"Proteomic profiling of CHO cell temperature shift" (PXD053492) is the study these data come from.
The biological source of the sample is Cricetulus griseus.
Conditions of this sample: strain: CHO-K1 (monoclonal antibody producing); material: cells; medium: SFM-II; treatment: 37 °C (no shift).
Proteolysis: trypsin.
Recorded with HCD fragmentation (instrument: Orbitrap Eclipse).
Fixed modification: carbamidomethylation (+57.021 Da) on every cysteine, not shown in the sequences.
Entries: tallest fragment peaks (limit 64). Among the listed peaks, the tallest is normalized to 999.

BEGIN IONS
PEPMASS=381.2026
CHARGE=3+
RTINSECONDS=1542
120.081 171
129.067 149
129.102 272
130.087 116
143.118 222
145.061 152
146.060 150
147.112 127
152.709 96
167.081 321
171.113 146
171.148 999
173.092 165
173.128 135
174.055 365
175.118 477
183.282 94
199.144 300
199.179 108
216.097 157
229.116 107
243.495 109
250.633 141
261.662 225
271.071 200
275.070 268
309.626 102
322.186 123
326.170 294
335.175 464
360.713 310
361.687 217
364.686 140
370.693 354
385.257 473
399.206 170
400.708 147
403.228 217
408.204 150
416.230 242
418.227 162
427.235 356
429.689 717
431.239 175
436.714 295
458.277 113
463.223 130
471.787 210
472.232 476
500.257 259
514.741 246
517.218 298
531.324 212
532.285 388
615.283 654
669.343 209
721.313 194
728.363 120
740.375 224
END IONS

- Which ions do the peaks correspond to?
  * 171.15 = a2
* 175.12 = y1
* 199.14 = b2
* 216.10 = internal-AGS
* 250.63 = y4 2+
* 364.69 = y6 2+
* 399.21 = y3
* 408.20 = y7 2+
* 436.71 = y8 2+
* 463.22 = y9-H2O 2+
* 472.23 = y9 2+
* 500.26 = y4
* 615.28 = y5
* 728.36 = y6

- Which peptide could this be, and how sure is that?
  #1 VVAGSLDTHSR: high